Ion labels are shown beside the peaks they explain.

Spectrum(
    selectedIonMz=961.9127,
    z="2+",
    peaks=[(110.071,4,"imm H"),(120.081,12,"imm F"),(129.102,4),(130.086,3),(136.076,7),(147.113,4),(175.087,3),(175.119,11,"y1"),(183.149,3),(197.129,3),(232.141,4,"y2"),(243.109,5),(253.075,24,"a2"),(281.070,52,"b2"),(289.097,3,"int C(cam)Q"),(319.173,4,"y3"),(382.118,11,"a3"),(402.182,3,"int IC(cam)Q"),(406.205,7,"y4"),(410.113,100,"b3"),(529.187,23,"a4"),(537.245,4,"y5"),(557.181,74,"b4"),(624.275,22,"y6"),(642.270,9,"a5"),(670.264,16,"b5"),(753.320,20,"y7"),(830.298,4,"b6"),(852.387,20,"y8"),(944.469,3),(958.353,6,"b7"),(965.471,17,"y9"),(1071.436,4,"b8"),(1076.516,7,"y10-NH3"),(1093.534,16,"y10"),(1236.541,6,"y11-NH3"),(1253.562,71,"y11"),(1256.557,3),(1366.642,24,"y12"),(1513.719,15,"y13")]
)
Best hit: C(pyrocam)HEFIC(cam)QLVESMSSGR
Confidence: favoured, 75%
Alternative assignments: anything else [outside chance, 25%]

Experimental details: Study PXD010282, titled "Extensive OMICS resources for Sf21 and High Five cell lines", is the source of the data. Organisms in this study: Spodoptera frugiperda and Trichoplusia ni. Recorded for this sample: strain: Sf21; material: cells; extract: tryptic peptides, high pH reversed-phase prefractionated; method: MaxQuant Andromeda peak list, HCD FTMS. Protease used: trypsin. Note that fragments of known charge are reported as if singly charged.